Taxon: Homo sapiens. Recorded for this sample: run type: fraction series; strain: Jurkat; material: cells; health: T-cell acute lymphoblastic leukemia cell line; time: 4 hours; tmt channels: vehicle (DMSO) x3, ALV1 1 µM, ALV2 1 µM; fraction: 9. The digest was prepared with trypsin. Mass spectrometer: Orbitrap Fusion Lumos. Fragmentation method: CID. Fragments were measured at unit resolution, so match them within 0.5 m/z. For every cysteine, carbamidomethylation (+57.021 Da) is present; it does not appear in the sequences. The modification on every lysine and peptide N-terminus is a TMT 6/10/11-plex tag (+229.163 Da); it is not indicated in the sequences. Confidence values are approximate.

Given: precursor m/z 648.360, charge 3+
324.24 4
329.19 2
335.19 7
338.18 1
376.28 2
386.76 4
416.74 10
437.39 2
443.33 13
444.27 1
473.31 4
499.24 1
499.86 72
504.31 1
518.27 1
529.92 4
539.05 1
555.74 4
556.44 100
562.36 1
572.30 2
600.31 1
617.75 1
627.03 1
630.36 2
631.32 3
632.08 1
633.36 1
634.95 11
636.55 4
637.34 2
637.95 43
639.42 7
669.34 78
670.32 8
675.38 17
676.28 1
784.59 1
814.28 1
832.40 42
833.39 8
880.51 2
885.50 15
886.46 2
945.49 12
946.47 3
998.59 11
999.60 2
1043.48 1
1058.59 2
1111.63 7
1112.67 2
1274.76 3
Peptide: M[+15.9949]ANIPLLLYPQDGPR (99%)
PTMs: oxidation on M1 | Explained intensity: 90% | Neutral mass: 1942.058 Da | Termini: one end was not made by the enzyme | Residues whose order the peaks leave open: M1-I4, Q11-R15
Ion assignments:
335.19,y6²⁺
386.76,b5²⁺
416.74,y7²⁺
443.33,b6²⁺
473.31,y8²⁺
499.86,b7²⁺
529.92,y9²⁺
556.44,b8²⁺
572.30,y5
634.95,y11²⁺
637.95,b9²⁺
669.34,y6
670.32,y6+i
675.38,b4
676.28,b4+i
832.40,y7
833.39,y7+i
885.50,b6
886.46,b6+i
945.49,y8
946.47,y8+i
998.59,b7
999.60,b7+i
1058.59,y9
1111.63,b8
1112.67,b8+i
1274.76,b9